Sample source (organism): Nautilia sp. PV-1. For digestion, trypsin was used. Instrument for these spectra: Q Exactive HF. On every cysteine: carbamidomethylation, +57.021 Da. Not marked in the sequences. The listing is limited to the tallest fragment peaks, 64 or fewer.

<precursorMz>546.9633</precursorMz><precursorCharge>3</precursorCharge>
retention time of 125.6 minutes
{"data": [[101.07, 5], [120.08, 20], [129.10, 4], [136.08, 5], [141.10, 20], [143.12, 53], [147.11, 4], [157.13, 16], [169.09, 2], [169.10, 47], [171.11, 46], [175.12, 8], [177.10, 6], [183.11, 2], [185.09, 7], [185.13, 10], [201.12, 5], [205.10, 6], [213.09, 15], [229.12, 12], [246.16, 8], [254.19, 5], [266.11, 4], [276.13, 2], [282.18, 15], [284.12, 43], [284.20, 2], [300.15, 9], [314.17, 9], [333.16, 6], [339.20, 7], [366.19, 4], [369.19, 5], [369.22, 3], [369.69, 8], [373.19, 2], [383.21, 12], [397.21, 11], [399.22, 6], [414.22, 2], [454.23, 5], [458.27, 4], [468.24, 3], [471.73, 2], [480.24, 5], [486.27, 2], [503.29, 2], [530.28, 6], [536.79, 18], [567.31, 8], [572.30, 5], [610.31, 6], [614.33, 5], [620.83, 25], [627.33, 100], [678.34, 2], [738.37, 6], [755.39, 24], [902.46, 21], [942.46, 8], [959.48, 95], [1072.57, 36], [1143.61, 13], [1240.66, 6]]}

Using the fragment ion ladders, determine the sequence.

The neutral mass calculated from the precursor m/z 546.9633 and charge 3+ is 1637.868 Da.

Here is the y series, read from the C-terminus and starting from water plus a proton (19.018):
y1 175.12: +156.10 = R
y2 246.16: +71.04 = A
y3 383.21: +137.05 = H
y4 530.28: +147.07 = F
y5 627.33: +97.05 = P
y6 755.39: +128.06 = Q
y7 902.46: +147.07 = F
y8 959.48: +57.02 = G
y9 1072.57: +113.09 = L/I
y10 1143.61: +71.04 = A
y11 1240.66: +97.05 = P
Step from the final y ion to the whole peptide (MH+): 398.22 = an unread stretch

b-ion series, N-terminus onward, starting at 1.007 (a proton):
b2 171.11: +170.10 = a gap that may be A + V, or G + L/I (this step gives no order)
b3 284.20: +113.09 = L/I
b4 399.22: +115.02 = D
b6 567.31: +168.09 = a gap that may be A + P (this step gives no order)

Putting the steps together: [170.10 Da]LDPALGFQPFHAR. This is not a full sequence. Any L could be I.

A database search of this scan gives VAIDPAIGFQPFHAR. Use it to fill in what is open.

170.10: VA, 170.106 by calculation
Peptide mass: 1637.868 Da (calculated).

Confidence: 0.99
Peak assignments: 175.12 = y1 | 246.16 = y2 | 383.21 = y3 | 530.28 = y4 | 627.33 = y5 | 314.17 = y5 2+ | 755.39 = y6 | 902.46 = y7 | 959.48 = y8 | 480.24 = y8 2+ | 1072.57 = y9 | 536.79 = y9 2+ | 1143.61 = y10 | 572.30 = y10 2+ | 1240.66 = y11 | 620.83 = y11 2+ | 678.34 = y12 2+ | 171.11 = b2 | 284.20 = b3 | 399.22 = b4 | 567.31 = b6 | 366.19 = y3-NH3 | 610.31 = y5-NH3 | 738.37 = y6-NH3 | 369.69 = y6-NH3 2+ | 942.46 = y8-NH3 | 471.73 = y8-NH3 2+ | 143.12 = a2 | 141.10 = internal-PA-CO | 157.13 = internal-AI-CO | 169.10 = internal-PA | 177.10 = internal-GF-CO | 185.09 = internal-DP-CO | 185.13 = internal-AI | 201.12 = internal-ID-CO | 205.10 = internal-GF | 213.09 = internal-DP | 229.12 = internal-ID | 276.13 = internal-FQ | 282.18 = internal-PAI | 284.12 = internal-DPA | 300.15 = internal-AID | 333.16 = internal-GFQ | 339.20 = internal-PAIG | 373.19 = internal-FQP | 397.21 = internal-AIDP | 486.27 = internal-PAIGF | 614.33 = internal-PAIGFQ | 101.07 = immonium Q | 120.08 = immonium F